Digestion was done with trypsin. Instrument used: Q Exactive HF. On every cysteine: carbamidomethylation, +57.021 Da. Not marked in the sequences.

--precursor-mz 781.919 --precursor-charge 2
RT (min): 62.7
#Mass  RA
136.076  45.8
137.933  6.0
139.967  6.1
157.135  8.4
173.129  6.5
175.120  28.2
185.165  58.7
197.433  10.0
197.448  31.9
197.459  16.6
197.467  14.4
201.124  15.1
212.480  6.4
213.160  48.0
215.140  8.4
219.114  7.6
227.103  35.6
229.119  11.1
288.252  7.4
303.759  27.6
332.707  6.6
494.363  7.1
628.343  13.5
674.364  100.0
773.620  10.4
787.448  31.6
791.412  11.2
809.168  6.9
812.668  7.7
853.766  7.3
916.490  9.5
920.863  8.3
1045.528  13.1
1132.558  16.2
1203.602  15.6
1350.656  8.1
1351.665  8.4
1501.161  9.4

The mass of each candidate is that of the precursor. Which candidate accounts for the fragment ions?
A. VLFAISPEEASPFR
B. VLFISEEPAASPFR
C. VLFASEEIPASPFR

Answer: C (VLFASEEIPASPFR). The b and y ion matches total 5 for A, 4 for B and 9 for C.

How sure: confident
Peak assignments: 175.120 y_1, 674.364 y_6, 787.448 y_7, 916.490 y_8, 1045.528 y_9, 1132.558 y_10, 1203.602 y_11, 1350.656 y_12, 213.160 b_2, 185.165 a_2, 219.114 FA internal, 1351.665 y_12+i